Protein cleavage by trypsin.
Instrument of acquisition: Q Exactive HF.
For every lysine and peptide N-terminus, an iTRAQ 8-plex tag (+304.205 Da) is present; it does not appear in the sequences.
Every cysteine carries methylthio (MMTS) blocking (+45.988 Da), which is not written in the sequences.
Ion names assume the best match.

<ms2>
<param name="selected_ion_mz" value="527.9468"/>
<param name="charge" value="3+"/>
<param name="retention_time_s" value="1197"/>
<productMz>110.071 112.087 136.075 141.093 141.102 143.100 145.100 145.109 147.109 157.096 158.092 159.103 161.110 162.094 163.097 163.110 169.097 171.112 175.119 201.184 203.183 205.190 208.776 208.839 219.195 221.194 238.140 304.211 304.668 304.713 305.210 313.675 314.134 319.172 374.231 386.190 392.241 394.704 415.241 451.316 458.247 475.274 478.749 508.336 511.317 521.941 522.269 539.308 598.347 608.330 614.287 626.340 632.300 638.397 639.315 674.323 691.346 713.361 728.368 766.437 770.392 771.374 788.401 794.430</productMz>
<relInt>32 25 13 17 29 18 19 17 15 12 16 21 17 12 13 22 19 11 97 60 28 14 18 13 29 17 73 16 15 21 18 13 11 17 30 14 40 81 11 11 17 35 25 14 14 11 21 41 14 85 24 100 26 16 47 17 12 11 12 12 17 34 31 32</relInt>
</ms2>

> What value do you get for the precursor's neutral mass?
1580.819 Da, obtained as 3 × (m/z − 1.00728).

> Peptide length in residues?
A total of 12 residues.

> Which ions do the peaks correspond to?
y1 +R at 175.119; y4 +SGR at 475.274; y4++ at 238.140; y6 +TD at 691.346; y7 +P at 788.401; y7++ at 394.704; y9++ +PA at 478.749; y10++ +S at 522.269; b1 +S at 392.241; b2 +F at 539.308; b3 +S at 626.340; b5 +PA at 794.430; y1-NH3 at 158.092; y4-NH3 at 458.247; y6-NH3 at 674.323; y7-H2O at 770.392; y7-NH3 at 771.374; y7-NH3++ at 386.190; b3-H2O at 608.330; a2 at 511.317; a3 at 598.347; a5 at 766.437; precursor-H2O+++ at 521.941; int(PA-CO) at 141.102; int(PA) at 169.097; int(PTD) at 314.134; int(PTDSGR) at 614.287; immonium R-NH3 at 112.087; cleaved tag at 305.210

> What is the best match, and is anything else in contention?
SFSPAPTDSGRR
Reliability: firm, 99%

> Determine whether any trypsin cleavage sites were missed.
n = 1; after R11.

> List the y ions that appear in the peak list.
y1, y4, y6, y7, y9 and y10.